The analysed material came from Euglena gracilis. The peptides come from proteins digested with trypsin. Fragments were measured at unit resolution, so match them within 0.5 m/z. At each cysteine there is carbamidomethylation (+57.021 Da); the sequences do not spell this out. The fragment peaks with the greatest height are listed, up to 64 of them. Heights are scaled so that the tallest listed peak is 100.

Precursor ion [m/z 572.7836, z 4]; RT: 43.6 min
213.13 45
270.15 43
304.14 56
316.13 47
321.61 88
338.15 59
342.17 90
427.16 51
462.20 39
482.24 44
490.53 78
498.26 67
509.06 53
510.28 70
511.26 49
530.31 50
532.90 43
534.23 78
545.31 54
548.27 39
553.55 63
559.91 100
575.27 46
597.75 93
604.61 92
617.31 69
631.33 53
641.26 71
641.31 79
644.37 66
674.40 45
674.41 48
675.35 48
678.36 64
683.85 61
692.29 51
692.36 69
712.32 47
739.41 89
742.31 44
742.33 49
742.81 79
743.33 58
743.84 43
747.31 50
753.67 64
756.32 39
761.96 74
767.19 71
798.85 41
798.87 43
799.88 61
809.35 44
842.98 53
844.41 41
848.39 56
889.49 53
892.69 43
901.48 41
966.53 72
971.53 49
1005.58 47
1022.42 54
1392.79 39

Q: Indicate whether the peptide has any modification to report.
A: No modification to report.

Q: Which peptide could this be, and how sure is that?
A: QFGFIVLTTSHGIMDHEEAR
Conf.: confident

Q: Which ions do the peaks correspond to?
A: 641.31 (y5), 756.32 (y6), 597.75 (y10^2+), 742.81 (y13^2+), 798.87 (y14^2+), 848.39 (y15^2+), 548.27 (b10^2+), 767.19 (b14^2+), 1022.42 (b18^2+), 692.29 (b6 or y12^2+)

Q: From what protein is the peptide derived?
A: 40S small subunit ribosomal protein uS8 (A0A7L5NWM3), residues 98 to 117.

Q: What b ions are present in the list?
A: b10, b14 and b18.

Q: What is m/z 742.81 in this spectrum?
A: The m/z 742.81 peak is y13^2+, meaning the last 13 residues (TTSHGIMDHEEAR), charge 2+.

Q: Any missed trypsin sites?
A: Count: 0.